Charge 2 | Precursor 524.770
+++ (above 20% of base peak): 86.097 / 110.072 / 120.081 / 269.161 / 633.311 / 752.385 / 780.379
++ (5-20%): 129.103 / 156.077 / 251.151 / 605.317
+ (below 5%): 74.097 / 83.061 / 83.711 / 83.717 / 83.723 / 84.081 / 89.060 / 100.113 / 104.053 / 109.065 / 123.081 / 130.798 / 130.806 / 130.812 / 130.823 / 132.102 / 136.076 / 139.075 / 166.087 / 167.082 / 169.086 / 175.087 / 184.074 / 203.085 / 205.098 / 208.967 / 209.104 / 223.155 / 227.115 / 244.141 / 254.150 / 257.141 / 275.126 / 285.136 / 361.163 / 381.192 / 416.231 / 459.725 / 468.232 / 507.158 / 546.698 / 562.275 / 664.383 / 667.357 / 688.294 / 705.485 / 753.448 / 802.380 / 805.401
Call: SRFGNAFHL
Conf.: 0.99
Molecular formula: C48H69N15O12
Matched intensity: 80%
Bonds covered: 5 of 8
Protein: Pre-mRNA-processing-splicing factor 8 (PRPF8, Q6P2Q9)
Location: 538-546
Species: Homo sapiens
Peaks accounted for: 132.102 -> y1, 269.161 -> y2, 416.231 -> y3, 805.401 -> y7, 244.141 -> b2, 562.275 -> b5, 633.311 -> b6, 780.379 -> b7, 251.151 -> y2-H2O, 227.115 -> b2-NH3, 605.317 -> a6, 752.385 -> a7, 205.098 -> internal FG, 257.141 -> internal FH-CO, 285.136 -> internal FH, 86.097 -> immonium L/I, 110.072 -> immonium H, 120.081 -> immonium F

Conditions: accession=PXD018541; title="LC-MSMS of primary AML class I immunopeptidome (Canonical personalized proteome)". Taxon: Homo sapiens. Sample details: material: leukemic blasts; clinical group: acute myeloid leukemia; extract: MHC class I peptides. The workflow contained no protease digestion step. The instrument used was Q Exactive HF.